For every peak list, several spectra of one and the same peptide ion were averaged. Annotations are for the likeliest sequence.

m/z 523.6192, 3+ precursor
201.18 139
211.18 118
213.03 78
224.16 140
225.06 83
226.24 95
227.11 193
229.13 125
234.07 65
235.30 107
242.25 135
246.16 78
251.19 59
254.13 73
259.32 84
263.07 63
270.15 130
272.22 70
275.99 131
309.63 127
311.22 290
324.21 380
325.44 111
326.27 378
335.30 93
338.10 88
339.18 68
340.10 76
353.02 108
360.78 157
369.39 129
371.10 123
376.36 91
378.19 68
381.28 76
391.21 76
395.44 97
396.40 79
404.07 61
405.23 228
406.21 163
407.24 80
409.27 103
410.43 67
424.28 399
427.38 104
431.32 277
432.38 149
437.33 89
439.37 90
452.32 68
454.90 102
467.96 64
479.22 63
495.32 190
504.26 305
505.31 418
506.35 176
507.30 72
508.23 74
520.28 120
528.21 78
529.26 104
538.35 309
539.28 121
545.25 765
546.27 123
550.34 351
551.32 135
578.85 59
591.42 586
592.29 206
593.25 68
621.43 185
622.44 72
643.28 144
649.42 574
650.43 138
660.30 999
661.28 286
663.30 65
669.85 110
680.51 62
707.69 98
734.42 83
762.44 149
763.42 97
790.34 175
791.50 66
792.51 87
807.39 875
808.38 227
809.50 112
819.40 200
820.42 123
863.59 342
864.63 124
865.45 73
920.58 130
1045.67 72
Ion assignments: y6 660.30; y7 807.39; y5 545.25; b6 649.42; b3 324.21; b5 550.34; y6 13C 661.28; y4 431.32; y7 13C 808.38; a6 621.43; b7 762.44; y6-NH3 643.28; b6 13C 650.43; b5 13C 551.32; y2-NH3 229.13; y5 13C 546.27; b2 211.18; y2 246.16
Candidate sequences:
1. PLLPEVLFDNGQAR - 99%
Modified residues: none
Monoisotopic mass: 1567.8358 Da
Explained intensity: 36%
Source protein: Diaminopimelate decarboxylase (lysA, P00861)
Residues: 390-403

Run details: The sample under study is from Escherichia coli. Method used for fragmentation: HCD. Fragment tolerance: 0.5 m/z.